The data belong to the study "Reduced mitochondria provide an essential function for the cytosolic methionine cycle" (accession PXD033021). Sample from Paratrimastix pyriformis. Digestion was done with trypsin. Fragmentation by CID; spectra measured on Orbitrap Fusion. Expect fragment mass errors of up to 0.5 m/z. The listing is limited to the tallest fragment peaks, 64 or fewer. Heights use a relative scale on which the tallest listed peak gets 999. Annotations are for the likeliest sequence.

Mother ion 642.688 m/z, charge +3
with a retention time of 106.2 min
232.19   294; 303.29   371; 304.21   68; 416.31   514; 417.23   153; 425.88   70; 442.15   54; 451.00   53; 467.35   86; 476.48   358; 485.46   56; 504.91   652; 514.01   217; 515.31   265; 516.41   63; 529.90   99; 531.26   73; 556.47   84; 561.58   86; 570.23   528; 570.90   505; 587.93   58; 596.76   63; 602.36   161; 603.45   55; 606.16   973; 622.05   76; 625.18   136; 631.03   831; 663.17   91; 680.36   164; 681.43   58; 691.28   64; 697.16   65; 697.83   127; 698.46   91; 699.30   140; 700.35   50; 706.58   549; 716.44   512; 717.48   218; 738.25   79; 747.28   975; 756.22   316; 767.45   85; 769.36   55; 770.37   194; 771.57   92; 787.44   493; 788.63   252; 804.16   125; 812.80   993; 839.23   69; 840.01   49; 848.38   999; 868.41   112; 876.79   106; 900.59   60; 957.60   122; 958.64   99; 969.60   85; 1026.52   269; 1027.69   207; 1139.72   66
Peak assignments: 232.19 = y2; 303.29 = y3; 416.31 = y4 or b2; 451.00 = y9++; 504.91 = b8-H2O++; 514.01 = b8++; 515.31 = y5; 516.41 = y5 iso1; 529.90 = y11++; 561.58 = b9-H2O++; 570.23 = b9++; 596.76 = b10-H2O++; 602.36 = y6; 603.45 = y6 iso1; 606.16 = b10++; 663.17 = b11++; 680.36 = b4; 681.43 = b4 iso1; 698.46 = y7-H2O; 699.30 = y7-NH3; 700.35 = y7-NH3 iso1; 706.58 = b12++; 716.44 = y7; 717.48 = y7 iso1; 756.22 = b13++ or y15++; 767.45 = b5; 769.36 = y8-H2O; 787.44 = y8; 788.63 = y8 iso1; 812.80 = b14++; 848.38 = b15++; 868.41 = b6; 876.79 = b16++; 900.59 = y9; 957.60 = y10; 969.60 = b7; 1026.52 = b8; 1027.69 = b8 iso1; 1139.72 = b9
Call: (+229.16)-VSTYSTTGIANSVLAGR 0.99
Chemical formula: C80[13C]4H141N22[15N]O28 | Theoretical neutral mass: 1925.0421 Da | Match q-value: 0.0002 | Source protein: Narbonolide/10-deoxymethynolide synthase PikA1 (PAPYR_8948, A0ABQ8U9J5) | Location: 9418-9434 | Taxon: Paratrimastix pyriformis